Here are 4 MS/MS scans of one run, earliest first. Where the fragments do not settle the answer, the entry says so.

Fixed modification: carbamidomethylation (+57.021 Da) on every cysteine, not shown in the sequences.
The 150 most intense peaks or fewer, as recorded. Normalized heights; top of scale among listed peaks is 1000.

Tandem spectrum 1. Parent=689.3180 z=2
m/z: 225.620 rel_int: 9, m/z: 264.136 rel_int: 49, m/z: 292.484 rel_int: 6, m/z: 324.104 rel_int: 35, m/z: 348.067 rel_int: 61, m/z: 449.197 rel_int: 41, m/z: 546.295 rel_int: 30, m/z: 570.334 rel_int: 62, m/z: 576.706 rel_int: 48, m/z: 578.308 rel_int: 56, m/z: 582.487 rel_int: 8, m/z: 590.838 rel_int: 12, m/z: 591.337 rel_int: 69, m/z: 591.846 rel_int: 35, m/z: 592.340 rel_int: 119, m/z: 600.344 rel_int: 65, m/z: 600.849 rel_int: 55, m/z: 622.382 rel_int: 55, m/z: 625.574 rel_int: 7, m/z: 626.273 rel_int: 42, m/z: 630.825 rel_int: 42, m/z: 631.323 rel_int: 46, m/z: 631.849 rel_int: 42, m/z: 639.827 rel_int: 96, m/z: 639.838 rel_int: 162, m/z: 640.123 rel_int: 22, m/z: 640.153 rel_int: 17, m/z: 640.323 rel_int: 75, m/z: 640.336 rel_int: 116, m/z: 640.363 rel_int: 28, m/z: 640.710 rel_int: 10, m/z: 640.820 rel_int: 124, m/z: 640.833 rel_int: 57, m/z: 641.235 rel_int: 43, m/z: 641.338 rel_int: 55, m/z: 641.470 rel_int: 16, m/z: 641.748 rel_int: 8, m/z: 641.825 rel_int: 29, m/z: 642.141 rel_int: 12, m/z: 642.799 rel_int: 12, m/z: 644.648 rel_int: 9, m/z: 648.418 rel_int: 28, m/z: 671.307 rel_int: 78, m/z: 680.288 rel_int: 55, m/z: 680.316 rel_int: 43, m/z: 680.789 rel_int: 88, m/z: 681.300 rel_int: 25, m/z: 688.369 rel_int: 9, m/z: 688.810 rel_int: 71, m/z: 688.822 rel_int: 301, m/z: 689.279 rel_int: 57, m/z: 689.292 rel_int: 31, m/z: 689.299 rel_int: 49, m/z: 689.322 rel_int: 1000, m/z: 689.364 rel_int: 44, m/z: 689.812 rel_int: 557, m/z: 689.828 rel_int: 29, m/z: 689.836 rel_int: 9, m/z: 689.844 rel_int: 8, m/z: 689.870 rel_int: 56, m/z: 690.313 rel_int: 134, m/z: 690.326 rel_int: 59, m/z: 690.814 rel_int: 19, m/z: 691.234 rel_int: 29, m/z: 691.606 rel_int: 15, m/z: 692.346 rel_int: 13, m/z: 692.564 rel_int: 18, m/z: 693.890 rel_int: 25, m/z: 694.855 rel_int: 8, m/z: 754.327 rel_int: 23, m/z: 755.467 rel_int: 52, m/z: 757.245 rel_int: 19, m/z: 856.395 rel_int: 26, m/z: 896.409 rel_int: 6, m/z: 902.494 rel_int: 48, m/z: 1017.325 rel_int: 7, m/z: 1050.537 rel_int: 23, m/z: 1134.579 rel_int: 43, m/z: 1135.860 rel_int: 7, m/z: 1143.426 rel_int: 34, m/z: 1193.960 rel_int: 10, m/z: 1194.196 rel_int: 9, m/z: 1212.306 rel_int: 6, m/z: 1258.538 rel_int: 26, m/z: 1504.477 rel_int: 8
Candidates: unknown
Measured neutral mass: 1376.621 Da

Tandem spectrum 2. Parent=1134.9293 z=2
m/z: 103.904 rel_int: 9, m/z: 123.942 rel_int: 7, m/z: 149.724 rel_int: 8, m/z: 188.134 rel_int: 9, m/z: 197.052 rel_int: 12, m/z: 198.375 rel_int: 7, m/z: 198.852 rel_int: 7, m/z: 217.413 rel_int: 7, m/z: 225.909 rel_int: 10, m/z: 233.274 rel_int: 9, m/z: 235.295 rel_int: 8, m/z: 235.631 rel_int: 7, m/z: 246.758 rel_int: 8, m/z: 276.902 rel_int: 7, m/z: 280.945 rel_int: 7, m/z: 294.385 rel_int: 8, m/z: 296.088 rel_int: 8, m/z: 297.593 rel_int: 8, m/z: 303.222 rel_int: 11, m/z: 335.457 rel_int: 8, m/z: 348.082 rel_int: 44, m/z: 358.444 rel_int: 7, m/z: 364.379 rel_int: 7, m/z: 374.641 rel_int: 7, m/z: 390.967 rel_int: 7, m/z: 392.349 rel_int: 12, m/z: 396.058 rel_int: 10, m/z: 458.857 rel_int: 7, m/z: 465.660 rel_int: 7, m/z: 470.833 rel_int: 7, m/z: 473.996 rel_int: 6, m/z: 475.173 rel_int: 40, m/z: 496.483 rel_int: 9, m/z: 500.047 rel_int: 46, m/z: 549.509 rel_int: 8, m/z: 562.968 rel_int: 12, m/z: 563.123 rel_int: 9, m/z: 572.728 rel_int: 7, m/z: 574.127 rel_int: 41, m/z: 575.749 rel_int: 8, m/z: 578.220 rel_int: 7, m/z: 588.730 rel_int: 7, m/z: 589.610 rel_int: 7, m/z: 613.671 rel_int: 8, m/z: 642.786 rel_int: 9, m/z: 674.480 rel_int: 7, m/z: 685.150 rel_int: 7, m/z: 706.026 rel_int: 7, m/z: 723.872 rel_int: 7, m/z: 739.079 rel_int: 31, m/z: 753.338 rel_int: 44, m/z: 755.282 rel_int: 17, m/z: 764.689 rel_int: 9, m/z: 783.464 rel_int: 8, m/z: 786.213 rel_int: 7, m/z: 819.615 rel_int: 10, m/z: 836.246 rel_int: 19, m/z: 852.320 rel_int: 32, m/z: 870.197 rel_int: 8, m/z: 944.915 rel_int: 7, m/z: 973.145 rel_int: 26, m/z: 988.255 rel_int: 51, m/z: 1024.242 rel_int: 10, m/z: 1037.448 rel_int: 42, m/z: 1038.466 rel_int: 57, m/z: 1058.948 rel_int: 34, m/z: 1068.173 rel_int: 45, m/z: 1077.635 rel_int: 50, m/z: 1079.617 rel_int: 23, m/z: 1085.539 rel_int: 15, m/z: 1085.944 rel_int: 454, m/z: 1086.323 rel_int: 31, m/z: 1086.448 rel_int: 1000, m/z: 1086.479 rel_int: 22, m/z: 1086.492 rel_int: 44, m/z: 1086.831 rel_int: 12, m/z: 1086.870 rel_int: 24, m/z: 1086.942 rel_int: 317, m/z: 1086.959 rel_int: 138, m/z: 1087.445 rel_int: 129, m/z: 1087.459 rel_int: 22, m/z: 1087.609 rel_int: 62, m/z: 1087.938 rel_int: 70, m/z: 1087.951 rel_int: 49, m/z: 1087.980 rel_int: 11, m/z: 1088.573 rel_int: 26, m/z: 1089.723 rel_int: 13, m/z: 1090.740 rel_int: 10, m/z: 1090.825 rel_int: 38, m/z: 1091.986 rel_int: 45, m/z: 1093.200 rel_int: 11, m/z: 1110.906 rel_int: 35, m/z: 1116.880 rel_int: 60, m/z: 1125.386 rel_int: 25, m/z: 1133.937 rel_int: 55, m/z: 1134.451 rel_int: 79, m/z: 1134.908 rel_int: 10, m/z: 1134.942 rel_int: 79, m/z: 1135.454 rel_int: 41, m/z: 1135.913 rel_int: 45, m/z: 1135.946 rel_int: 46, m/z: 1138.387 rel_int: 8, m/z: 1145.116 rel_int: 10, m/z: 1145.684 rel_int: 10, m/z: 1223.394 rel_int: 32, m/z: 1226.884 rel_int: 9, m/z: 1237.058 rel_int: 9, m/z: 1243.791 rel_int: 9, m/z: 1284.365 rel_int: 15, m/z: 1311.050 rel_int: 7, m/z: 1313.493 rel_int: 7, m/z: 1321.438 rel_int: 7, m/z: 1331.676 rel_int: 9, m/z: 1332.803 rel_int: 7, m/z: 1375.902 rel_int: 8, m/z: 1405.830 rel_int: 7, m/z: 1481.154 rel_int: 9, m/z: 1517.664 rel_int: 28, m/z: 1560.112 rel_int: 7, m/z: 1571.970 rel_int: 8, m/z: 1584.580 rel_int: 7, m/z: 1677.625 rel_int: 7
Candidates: unknown
Measured neutral mass: 2267.844 Da

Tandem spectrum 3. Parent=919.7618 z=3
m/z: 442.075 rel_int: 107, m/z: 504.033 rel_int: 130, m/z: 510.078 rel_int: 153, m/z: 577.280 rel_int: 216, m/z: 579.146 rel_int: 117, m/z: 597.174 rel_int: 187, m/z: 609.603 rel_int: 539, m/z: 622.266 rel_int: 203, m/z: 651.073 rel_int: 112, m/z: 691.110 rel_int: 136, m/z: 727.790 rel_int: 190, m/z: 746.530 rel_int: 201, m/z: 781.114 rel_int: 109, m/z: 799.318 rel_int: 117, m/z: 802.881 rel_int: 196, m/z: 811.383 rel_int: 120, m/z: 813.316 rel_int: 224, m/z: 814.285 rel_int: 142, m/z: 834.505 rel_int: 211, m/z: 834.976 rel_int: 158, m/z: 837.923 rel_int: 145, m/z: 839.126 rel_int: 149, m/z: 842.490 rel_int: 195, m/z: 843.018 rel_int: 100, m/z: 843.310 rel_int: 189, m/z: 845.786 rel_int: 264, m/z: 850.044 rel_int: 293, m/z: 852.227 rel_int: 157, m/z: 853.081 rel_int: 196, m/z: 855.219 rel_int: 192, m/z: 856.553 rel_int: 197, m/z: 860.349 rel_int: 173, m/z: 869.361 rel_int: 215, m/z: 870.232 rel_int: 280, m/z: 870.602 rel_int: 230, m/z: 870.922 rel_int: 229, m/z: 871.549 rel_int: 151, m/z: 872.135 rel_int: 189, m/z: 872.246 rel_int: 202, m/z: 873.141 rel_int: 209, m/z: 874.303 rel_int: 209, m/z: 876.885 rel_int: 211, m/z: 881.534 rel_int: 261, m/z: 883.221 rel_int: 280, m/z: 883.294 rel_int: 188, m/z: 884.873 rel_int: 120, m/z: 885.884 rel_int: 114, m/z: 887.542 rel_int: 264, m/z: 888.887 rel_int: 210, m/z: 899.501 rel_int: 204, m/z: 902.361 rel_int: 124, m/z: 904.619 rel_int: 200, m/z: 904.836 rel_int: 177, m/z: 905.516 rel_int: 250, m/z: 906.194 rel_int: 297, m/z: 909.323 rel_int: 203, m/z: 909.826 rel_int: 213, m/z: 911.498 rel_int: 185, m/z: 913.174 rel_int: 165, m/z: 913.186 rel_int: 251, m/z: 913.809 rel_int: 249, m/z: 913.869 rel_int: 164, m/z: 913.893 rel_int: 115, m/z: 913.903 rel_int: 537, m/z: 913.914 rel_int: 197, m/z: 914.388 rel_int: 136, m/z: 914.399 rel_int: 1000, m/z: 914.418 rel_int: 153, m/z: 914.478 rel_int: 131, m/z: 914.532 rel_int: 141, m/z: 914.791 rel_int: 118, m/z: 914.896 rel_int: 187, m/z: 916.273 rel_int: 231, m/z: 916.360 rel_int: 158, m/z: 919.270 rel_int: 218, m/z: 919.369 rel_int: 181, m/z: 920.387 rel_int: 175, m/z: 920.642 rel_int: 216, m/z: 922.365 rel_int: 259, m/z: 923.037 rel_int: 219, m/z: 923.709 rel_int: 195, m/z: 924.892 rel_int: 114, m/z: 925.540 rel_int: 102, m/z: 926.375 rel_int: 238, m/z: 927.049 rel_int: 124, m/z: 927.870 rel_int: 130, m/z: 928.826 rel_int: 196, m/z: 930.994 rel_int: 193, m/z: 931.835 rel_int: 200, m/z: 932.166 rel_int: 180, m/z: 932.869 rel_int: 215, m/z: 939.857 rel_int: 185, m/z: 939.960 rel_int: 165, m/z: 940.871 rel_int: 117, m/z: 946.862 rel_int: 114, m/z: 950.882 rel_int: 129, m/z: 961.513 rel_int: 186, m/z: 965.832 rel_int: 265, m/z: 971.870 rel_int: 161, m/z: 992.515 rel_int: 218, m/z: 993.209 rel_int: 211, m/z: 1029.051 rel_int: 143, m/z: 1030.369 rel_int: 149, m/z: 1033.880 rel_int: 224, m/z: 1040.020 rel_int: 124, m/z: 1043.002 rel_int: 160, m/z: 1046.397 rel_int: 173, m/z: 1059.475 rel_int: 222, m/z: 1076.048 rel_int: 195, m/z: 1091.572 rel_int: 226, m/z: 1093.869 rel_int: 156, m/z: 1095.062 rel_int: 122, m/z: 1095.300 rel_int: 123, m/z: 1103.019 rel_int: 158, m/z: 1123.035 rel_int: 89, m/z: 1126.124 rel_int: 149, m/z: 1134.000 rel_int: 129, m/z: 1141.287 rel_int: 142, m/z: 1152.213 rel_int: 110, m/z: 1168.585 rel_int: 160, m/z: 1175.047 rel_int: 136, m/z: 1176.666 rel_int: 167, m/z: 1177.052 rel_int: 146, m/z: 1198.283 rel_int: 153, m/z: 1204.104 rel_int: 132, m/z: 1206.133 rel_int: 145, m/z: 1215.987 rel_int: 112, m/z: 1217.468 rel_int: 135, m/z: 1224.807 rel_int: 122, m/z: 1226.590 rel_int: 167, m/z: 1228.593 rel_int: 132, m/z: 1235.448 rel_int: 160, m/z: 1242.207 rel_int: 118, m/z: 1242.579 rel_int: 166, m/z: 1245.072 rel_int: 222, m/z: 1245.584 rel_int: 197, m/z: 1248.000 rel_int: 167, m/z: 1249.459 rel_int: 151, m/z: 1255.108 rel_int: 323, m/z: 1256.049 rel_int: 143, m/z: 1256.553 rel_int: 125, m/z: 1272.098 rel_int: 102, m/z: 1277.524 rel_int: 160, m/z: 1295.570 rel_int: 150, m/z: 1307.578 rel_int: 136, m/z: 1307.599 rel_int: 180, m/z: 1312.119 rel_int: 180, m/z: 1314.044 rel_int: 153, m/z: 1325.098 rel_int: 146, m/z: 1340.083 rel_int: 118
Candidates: no peptide assigned
Measured neutral mass: 2756.264 Da

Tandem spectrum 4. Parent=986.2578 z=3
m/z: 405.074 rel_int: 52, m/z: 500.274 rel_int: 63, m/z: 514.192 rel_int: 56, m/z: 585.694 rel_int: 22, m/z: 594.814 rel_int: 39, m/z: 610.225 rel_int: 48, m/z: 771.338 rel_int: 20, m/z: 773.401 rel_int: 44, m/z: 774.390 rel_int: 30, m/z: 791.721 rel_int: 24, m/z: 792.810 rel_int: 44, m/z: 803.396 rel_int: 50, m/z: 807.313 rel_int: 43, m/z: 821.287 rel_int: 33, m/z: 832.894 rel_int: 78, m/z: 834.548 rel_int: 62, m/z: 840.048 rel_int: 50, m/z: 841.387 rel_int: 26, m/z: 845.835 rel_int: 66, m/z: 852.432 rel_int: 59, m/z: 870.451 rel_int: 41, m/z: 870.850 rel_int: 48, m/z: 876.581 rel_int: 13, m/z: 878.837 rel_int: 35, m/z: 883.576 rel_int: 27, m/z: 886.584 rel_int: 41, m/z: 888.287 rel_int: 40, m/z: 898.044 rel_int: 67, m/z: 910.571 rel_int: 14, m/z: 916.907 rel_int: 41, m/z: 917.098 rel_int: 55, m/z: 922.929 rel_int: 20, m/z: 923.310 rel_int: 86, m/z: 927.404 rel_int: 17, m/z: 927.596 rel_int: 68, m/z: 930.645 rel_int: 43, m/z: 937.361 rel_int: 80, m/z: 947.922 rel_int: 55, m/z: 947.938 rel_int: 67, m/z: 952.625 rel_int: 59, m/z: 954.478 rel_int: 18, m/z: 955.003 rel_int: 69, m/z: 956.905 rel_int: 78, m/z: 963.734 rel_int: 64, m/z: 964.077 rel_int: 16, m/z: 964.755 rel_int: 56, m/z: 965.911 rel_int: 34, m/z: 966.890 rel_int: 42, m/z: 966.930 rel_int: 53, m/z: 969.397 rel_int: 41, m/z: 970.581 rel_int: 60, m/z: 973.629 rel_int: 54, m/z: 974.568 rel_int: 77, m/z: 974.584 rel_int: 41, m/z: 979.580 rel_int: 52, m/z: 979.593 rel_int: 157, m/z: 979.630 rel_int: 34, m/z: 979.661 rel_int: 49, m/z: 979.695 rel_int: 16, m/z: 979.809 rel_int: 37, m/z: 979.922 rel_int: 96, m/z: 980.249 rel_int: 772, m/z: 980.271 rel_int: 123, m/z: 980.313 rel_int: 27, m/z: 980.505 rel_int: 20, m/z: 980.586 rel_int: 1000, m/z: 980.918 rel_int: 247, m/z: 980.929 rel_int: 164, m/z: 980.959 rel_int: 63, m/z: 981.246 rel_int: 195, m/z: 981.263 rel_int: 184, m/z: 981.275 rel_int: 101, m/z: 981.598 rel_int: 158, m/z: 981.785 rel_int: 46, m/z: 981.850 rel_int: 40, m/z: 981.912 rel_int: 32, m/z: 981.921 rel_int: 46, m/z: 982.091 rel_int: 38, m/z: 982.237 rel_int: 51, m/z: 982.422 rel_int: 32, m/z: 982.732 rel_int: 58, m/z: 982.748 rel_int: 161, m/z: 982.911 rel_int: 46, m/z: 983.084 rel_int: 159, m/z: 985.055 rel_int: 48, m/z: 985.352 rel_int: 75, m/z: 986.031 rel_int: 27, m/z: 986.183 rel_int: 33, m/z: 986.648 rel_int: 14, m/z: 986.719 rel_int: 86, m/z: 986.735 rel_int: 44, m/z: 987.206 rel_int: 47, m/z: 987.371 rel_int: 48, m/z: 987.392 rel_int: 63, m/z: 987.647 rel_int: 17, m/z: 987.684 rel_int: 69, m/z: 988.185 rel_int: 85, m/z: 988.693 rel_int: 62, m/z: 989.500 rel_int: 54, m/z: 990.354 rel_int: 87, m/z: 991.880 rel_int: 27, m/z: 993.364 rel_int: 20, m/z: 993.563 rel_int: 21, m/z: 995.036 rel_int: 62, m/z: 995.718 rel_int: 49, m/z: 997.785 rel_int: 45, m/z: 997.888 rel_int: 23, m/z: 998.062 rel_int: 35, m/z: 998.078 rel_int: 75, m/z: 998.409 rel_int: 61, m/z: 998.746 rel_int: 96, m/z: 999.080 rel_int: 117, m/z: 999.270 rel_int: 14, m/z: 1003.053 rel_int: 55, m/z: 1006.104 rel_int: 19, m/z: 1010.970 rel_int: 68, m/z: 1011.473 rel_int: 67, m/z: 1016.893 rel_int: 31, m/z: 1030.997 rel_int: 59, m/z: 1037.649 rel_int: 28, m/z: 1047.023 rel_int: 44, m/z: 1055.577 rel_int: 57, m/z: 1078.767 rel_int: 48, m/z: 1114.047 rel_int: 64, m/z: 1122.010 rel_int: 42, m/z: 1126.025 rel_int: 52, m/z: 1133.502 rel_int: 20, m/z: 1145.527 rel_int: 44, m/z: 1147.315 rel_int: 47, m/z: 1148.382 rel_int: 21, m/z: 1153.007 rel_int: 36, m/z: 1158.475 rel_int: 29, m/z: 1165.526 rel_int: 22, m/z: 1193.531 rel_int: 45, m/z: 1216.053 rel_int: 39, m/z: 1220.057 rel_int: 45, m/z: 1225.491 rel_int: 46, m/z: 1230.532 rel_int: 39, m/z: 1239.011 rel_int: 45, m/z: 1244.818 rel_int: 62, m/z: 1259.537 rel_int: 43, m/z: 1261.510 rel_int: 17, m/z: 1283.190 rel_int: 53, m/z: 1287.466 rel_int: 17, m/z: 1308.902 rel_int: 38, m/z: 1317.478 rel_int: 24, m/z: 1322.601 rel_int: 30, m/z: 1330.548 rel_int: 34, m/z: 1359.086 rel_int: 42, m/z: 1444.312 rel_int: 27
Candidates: unassigned
Measured neutral mass: 2955.752 Da

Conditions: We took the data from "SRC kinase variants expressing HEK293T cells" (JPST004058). Biological source: Homo sapiens. Conditions of this sample: strain: HEK293T; material: cell lysate; extract: TiO2 phosphopeptide enrichment. The protease here was trypsin.